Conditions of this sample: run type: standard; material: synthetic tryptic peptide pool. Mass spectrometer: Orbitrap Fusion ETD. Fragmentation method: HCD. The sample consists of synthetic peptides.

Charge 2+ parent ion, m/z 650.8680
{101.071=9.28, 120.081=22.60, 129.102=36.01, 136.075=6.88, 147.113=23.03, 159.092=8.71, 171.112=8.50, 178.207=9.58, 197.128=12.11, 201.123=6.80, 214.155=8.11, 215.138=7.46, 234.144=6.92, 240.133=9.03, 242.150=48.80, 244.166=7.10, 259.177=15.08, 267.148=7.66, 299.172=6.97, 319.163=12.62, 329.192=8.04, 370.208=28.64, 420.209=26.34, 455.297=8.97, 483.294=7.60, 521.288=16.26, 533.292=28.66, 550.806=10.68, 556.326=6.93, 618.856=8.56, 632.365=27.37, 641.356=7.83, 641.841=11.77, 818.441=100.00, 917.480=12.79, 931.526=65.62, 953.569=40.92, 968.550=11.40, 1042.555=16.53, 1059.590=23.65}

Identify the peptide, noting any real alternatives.
AGIQLWVLTGDK
Assignment confidence: very likely
Alternative assignments: nothing close

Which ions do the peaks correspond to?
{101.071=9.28 [a_2], 120.081=22.60 [?], 129.102=36.01 [y_1-H2O], 136.075=6.88 [?], 147.113=23.03 [y_1], 159.092=8.71 [imm W], 171.112=8.50 [internal-GI], 178.207=9.58 [?], 197.128=12.11 [internal-LT-H2O], 201.123=6.80 [?], 214.155=8.11 [a_3], 215.138=7.46 [internal-LT], 234.144=6.92 [?], 240.133=9.03 [?], 242.150=48.80 [b_3], 244.166=7.10 [?], 259.177=15.08 [?], 267.148=7.66 [?], 299.172=6.97 [internal-GIQ], 319.163=12.62 [y_3], 329.192=8.04 [?], 370.208=28.64 [b_4], 420.209=26.34 [y_4], 455.297=8.97 [a_5], 483.294=7.60 [b_5], 521.288=16.26 [y_9-H2O^2], 533.292=28.66 [y_5], 550.806=10.68 [?], 556.326=6.93 [?], 618.856=8.56 [?], 632.365=27.37 [y_6], 641.356=7.83 [?], 641.841=11.77 [?], 818.441=100.00 [y_7], 917.480=12.79 [?], 931.526=65.62 [y_8], 953.569=40.92 [?], 968.550=11.40 [?], 1042.555=16.53 [y_9-NH3], 1059.590=23.65 [y_9]}

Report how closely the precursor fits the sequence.
From the calculated m/z, 650.8666, an error of +2.1 ppm follows.

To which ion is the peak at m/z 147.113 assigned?
The peak at m/z 147.113 is the ion y_1, which here means the last residue (K), charge 1+.

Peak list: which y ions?
y1, y3, y4, y5, y6, y7, y8 and y9.